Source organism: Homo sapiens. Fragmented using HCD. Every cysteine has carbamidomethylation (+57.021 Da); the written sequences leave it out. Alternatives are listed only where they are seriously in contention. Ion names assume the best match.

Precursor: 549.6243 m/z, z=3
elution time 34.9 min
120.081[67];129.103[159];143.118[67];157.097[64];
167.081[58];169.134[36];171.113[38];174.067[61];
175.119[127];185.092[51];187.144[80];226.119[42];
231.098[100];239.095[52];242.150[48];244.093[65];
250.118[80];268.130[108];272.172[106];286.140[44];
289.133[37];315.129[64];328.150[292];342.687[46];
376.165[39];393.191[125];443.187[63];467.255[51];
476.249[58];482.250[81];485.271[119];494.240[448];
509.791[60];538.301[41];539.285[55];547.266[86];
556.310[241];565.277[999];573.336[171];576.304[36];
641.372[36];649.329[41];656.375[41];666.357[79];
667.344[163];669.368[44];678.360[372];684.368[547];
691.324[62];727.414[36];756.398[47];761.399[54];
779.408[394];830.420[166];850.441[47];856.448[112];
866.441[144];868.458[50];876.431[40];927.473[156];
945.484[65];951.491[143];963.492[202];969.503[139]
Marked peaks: 175.119 y1, 393.191 y3, 494.240 y4, 565.277 y5, 678.360 y6, 779.408 y7, 866.441 y8, 963.492 y9, 482.250 y9++, 485.271 b4, 556.310 b5, 684.368 b6, 342.687 b6++, 868.458 b8, 969.503 b9, 289.133 y2-NH3, 376.165 y3-NH3, 547.266 y5-H2O, 761.399 y7-H2O, 945.484 y9-H2O, 538.301 b5-H2O, 539.285 b5-NH3, 666.357 b6-H2O, 667.344 b6-NH3, 850.441 b8-H2O, 951.491 b9-H2O, 476.249 b9-H2O++, 656.375 a6, 157.097 internal PS-CO, 167.081 internal PS-H2O, 185.092 internal PS, 226.119 internal QP, 244.093 internal NE, 268.130 internal PST-H2O, 286.140 internal PST, 315.129 internal NEA, 443.187 internal NEAQ
What it could be:
* KLNEAQPSTIATSMR | confident, 99%
PTMs: none; Elemental formula: C68H119N21O24S; Monoisotopic mass: 1645.8458 Da; Mass error: +3.2 ppm; Explained intensity: 71%; Bond coverage: 10 of 14; Protein: Eukaryotic translation initiation factor 6 (EIF6, P56537); Species: Homo sapiens; Order not shown by the fragments: K1-E4, S13-M14